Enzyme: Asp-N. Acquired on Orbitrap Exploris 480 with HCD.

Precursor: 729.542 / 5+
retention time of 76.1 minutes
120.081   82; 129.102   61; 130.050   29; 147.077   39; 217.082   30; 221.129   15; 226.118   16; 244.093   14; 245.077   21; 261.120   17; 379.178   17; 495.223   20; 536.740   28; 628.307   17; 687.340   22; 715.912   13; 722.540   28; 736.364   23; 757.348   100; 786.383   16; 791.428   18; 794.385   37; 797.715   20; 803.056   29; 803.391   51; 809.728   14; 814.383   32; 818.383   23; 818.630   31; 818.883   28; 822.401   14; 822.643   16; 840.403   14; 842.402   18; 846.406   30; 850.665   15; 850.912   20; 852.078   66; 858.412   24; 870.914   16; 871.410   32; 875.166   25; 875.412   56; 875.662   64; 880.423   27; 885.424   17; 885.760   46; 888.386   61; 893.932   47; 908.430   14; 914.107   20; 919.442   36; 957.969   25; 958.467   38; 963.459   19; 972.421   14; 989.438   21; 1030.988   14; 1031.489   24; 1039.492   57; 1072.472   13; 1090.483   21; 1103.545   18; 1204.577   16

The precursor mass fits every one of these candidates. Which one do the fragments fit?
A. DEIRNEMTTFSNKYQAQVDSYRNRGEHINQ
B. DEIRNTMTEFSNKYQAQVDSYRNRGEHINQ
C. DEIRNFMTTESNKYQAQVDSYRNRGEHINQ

Option A, DEIRNEMTTFSNKYQAQVDSYRNRGEHINQ. b and y ion matches: 21 for A, 14 for B and 12 for C.

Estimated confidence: 99%
Peak annotations:
m/z 757.348: b6
m/z 120.081: F immonium
m/z 852.078: y21^3+
m/z 888.386: b7
m/z 1039.492: y17^2+
m/z 803.391: y20^3+ iso1
m/z 893.932: y15^2+
m/z 885.760: y22^3+
m/z 147.077: y1
m/z 958.467: y16^2+ iso1
m/z 794.385: y13^2+
m/z 919.442: y23^3+
m/z 217.082: a2
m/z 130.050: y1-NH3
m/z 803.056: y20^3+
m/z 536.740: b9-H2O^2+
m/z 957.969: y16^2+
m/z 858.412: y14^2+
m/z 1031.489: y17-NH3^2+ iso1
m/z 687.340: y11^2+
m/z 245.077: b2
m/z 1090.483: b9
m/z 989.438: b8
m/z 495.223: b8^2+
m/z 1103.545: y18^2+
m/z 261.120: y2
m/z 885.424: y15-NH3^2+
m/z 379.178: b6^2+
m/z 628.307: b5
m/z 244.093: y2-NH3
m/z 972.421: b8-NH3
m/z 1030.988: y17-NH3^2+
m/z 1072.472: b9-H2O